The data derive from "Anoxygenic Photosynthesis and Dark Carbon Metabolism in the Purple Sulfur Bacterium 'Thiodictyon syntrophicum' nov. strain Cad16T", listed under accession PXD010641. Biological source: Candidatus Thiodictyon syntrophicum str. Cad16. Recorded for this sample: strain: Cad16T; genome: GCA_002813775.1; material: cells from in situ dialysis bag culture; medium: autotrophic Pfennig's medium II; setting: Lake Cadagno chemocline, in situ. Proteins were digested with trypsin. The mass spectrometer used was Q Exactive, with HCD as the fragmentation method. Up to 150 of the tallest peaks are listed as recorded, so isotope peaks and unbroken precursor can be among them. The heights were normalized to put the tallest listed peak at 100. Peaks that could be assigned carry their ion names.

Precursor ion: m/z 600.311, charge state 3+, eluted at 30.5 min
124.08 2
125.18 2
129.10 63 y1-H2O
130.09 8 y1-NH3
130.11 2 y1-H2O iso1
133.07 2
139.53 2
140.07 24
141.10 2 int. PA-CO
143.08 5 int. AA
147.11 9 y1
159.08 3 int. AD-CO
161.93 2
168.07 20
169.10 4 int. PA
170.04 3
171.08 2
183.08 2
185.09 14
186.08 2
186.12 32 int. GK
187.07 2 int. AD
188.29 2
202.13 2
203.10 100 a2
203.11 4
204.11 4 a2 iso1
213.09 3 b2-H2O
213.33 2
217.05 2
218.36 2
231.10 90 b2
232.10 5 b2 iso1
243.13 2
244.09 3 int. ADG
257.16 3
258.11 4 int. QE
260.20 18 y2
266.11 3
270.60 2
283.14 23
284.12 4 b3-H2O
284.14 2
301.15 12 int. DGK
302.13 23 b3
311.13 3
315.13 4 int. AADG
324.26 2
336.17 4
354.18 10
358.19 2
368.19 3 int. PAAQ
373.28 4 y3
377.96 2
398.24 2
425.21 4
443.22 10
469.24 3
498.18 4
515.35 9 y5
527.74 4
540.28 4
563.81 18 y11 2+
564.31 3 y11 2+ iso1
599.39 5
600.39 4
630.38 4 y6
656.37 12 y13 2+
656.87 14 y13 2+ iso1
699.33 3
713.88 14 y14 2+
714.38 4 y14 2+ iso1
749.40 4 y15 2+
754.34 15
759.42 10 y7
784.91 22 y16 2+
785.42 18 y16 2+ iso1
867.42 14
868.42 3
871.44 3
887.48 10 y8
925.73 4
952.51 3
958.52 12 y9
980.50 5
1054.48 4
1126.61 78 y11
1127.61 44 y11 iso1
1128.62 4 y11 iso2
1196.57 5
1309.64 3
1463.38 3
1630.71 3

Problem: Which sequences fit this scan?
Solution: TEAADGKPAAQEDAAILK
ID confidence: 99%
Not ruled out: -

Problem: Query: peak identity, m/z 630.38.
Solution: m/z 630.38: y6, the last 6 residues (DAAILK), charge 1+.

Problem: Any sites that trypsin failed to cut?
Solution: None present.

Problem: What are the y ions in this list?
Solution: y1, y2, y3, y5, y6, y7, y8, y9, y11, y13, y14, y15 and y16.

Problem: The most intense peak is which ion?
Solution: The ion observed at m/z 203.10 is a2. It represents the first 2 residues (TE), charge 1+, minus CO.